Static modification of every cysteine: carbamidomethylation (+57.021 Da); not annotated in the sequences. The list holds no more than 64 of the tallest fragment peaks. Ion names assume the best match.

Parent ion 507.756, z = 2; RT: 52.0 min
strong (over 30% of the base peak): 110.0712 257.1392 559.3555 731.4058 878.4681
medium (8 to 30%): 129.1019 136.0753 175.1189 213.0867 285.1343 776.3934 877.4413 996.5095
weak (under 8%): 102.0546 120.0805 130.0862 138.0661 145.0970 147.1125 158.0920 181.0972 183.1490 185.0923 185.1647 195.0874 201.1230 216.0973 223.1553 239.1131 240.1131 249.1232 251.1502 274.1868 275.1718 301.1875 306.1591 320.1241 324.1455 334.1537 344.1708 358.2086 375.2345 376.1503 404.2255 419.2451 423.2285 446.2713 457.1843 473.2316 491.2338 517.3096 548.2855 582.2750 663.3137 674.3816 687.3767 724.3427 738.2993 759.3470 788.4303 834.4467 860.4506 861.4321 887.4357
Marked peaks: {"immonium E": 102.0546, "immonium H": 110.0712, "y(1)-NH3": 158.0920, "y(1)": 175.1189, "b(2)": 239.1131, "y(2)": 306.1591, "y(3)": 419.2451, "y(4)": 548.2855, "y(5)": 663.3137, "y(6)": 776.3934, "y(7)": 877.4413}
Best match: HTIDELMR 95%
Molecular formula: C42H71N13O14S
Calculated mass: 1013.4964 Da
Matched intensity: 23%
Backbone bonds with an ion: 7 of 7
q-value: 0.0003
Observed mass: 1013.497 Da
Order taken from the database: none

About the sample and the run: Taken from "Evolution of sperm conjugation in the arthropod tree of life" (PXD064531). Sample conditions: organism: Cuerna striata; material: spermatostyles (pooled from several males); extract: SDS-PAGE gel slice, in-gel tryptic digest; fraction: gel slice 4. enzyme=trypsin. The instrument in this experiment was Orbitrap Fusion Lumos.